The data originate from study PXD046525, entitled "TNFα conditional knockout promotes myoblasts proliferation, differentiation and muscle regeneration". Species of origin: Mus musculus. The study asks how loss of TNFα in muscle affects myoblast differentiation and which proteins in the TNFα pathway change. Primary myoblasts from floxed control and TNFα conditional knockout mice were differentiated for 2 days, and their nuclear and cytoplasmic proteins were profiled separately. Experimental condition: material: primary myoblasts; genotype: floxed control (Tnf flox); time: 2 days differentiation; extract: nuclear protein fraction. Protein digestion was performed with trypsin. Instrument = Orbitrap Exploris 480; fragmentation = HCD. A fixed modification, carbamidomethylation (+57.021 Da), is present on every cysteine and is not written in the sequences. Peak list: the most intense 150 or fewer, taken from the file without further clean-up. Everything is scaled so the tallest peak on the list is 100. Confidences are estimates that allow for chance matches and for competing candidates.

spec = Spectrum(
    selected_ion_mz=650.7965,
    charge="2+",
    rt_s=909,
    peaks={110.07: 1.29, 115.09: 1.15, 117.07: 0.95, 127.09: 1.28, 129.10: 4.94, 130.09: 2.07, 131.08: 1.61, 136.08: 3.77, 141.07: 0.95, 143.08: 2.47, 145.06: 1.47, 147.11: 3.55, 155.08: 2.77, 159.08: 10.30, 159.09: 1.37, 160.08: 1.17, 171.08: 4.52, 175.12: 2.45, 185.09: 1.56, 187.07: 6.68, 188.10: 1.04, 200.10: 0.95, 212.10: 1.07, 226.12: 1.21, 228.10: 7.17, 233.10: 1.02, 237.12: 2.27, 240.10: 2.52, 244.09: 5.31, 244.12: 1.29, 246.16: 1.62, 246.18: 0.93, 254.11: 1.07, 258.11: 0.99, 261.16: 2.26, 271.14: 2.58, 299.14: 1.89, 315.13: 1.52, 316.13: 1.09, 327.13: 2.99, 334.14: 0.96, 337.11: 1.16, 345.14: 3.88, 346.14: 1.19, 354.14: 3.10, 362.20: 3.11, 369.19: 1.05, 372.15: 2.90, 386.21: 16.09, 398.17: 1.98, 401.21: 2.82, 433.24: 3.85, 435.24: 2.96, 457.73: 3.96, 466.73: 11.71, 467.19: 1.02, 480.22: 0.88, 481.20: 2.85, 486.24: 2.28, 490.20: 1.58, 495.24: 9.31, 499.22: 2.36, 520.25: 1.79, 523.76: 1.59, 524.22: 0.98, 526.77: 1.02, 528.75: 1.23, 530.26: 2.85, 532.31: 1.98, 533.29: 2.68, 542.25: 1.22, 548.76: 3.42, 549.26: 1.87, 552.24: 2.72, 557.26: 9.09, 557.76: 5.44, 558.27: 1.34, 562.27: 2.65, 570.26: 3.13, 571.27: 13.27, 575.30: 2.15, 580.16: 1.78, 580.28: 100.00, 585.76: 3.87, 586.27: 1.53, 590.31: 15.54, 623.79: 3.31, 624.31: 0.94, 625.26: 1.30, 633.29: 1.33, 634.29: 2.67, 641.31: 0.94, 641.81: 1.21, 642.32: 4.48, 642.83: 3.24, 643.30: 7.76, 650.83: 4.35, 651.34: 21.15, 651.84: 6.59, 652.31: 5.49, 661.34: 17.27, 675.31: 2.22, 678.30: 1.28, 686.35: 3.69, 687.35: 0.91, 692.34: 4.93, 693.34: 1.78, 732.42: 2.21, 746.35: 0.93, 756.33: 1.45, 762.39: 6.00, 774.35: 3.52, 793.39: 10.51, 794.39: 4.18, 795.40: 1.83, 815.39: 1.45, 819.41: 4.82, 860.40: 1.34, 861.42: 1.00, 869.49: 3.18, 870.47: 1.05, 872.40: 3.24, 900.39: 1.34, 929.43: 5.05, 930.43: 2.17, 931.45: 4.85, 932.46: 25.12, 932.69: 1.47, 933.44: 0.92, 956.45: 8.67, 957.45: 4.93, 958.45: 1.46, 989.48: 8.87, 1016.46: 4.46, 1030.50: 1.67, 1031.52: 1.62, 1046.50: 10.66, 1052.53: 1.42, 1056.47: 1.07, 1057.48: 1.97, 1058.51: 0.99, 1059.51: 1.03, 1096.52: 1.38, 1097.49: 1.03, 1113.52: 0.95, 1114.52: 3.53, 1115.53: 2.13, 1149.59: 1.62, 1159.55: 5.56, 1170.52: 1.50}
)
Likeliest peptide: DAGTYTCVATNK
Assignment confidence: 0.99
Other candidates: none in contention
Mods: only the fixed ones | Elemental formula: C53H85N15O21S | Theoretical neutral mass: 1299.5765 Da | Share of listed intensity explained: 19% | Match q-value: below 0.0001 | Protein match: Myopalladin (Mypn, Q5DTJ9) | Taxon: Mus musculus
Explained peaks: 147.11 (y1); 261.16 (y2); 362.20 (y3); 433.24 (y4); 532.31 (y5); 692.34 (y6); 793.39 (y7); 956.45 (y8); 1057.48 (y9); 1114.52 (y10); 187.07 (b2); 244.09 (b3); 345.14 (b4); 129.10 (y1-18); 130.09 (y1-17); 675.31 (y6-17); 520.25 (y9-18^2); 1096.52 (y10-18); 1097.49 (y10-17); 548.76 (y10-18^2); 327.13 (b4-18); 490.20 (b5-18); 159.08 (a2); 136.08 (immonium Y); 160.08 (a2 iso1); 346.14 (b4 iso1); 549.26 (y10-18^2 iso1); 693.34 (y6 iso1); 794.39 (y7 iso1); 795.40 (y7 iso2); 957.45 (y8 iso1); 958.45 (y8 iso2); 1115.53 (y10 iso1)
Probable co-eluting peptide: MGPSGGEGVEPER/2 at m/z 651.29, with 175.12 (y1); 401.21 (y3); 530.26 (y4); 686.35 (y6); 815.39 (y7); 929.43 (y9); 1113.52 (y11)